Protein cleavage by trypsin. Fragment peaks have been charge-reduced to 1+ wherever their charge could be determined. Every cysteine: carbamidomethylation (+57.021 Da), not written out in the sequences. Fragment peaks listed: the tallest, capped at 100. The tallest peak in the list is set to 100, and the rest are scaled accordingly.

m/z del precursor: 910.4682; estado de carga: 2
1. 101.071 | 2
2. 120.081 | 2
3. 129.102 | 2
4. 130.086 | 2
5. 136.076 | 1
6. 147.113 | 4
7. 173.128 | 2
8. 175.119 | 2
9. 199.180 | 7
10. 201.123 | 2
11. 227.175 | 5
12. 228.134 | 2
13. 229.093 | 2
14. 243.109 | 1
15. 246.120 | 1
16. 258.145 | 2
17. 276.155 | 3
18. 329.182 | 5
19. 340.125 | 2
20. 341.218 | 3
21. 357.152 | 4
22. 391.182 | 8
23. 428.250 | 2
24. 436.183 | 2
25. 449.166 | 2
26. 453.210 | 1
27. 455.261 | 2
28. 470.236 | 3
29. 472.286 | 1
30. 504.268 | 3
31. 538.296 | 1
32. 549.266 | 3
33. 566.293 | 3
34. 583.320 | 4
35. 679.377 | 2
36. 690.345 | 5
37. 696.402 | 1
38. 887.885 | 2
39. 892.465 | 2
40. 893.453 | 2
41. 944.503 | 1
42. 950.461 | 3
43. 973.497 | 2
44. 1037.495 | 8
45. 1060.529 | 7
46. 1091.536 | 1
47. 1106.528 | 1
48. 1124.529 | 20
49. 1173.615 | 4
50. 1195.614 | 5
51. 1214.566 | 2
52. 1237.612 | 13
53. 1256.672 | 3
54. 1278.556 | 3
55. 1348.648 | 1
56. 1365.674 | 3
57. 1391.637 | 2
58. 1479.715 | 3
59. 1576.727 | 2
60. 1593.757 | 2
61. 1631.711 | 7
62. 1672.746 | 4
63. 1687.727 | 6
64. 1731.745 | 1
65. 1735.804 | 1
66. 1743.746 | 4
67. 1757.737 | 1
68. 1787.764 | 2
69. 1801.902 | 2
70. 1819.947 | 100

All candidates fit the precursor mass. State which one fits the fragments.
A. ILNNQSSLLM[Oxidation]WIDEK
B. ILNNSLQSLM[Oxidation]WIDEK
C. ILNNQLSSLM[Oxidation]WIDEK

The answer is C, ILNNQLSSLM[Oxidation]WIDEK.

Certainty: 99%
Interpreted peaks: 101.071 -> immonium Q; 129.102 -> y1-H2O; 130.086 -> y1-NH3; 147.113 -> y1; 199.180 -> a2; 227.175 -> b2; 258.145 -> y2-H2O; 276.155 -> y2; 329.182 -> internal QLS; 341.218 -> b3; 357.152 -> internal NNQ; 391.182 -> y3; 455.261 -> b4; 470.236 -> internal LNNQ; 504.268 -> y4; 566.293 -> b5-NH3; 583.320 -> b5; 679.377 -> b6-NH3; 690.345 -> y5; 696.402 -> b6; 950.461 -> y7; 973.497 -> y8-CH4SO; 1037.495 -> y8; 1060.529 -> y9-CH4SO; 1124.529 -> y9; 1173.615 -> y10-CH4SO; 1237.612 -> y10; 1348.648 -> y11-NH3; 1365.674 -> y11; 1479.715 -> y12; 1576.727 -> y13-NH3; 1593.757 -> y13